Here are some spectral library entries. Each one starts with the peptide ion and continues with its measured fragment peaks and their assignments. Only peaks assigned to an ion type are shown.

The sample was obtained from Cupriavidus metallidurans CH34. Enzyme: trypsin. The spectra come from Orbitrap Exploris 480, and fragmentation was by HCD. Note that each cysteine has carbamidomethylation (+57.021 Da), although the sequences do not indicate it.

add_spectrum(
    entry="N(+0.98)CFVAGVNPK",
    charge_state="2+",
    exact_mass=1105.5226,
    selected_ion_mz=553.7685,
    data=[(120.0806,66.2,"Imm-F"),(129.1021,11.2,"y1-H2O"),(130.0863,5.4,"y1-NH3"),(133.0427,4.4,"Imm-C(cam)"),(143.1180,3.1,"internal-VA-CO"),(147.1128,13.9,"y1"),(171.1123,2.7,"internal-VA"),(214.1190,4.8,"internal-VN"),(219.1489,17.2,"internal-FV-CO"),(226.1539,12.2,"y2-H2O"),(228.1336,10.5,"internal-VAG"),(244.1651,78.9,"y2"),(247.1440,8.9,"internal-FV"),(248.0698,52.8,"a2"),(259.0393,3.5,"b2-NH3"),(271.1399,6.3,"internal-GVN"),(276.0645,100.0,"b2"),(280.1116,8.5,"internal-CF-CO"),(308.1068,5.4,"internal-CF"),(318.1823,2.7,"internal-FVA"),(341.1816,21.5,"y3-NH3"),(342.1783,14.9,"internal-AGVN"),(358.2079,37.3,"y3"),(375.2030,6.8,"internal-FVAG"),(395.1372,4.2,"a3"),(407.1755,2.8,"internal-CFV"),(423.1343,19.0,"b3"),(457.2774,5.1,"y4"),(514.2979,31.8,"y5"),(522.1991,3.1,"b4"),(568.3065,3.9,"y6-NH3"),(585.3347,87.3,"y6"),(684.4038,45.7,"y7"),(831.4712,42.2,"y8")]
)
Estimated probability: 0.99

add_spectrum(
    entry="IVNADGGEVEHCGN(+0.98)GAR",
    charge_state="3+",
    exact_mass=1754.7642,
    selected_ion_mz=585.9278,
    data=[(159.0760,9.0,"internal-AD-CO"),(175.1179,11.5,"y1"),(185.1647,100.0,"a2"),(187.0714,25.7,"internal-AD"),(213.1594,20.8,"b2"),(244.0947,9.0,"internal-ADG"),(303.1784,50.0,"y3"),(386.6631,12.2,"y7++"),(475.2259,22.3,"y5"),(500.7225,13.3,"y9++"),(622.2600,19.2,"y12++"),(622.7628,22.4,"y12++ isotope"),(635.2583,32.5,"y6"),(679.7759,22.6,"y13++"),(715.2898,18.8,"y14++"),(772.3161,29.8,"y7"),(901.3588,35.4,"y8"),(1243.5267,11.4,"y12")]
)
Estimated probability: 0.98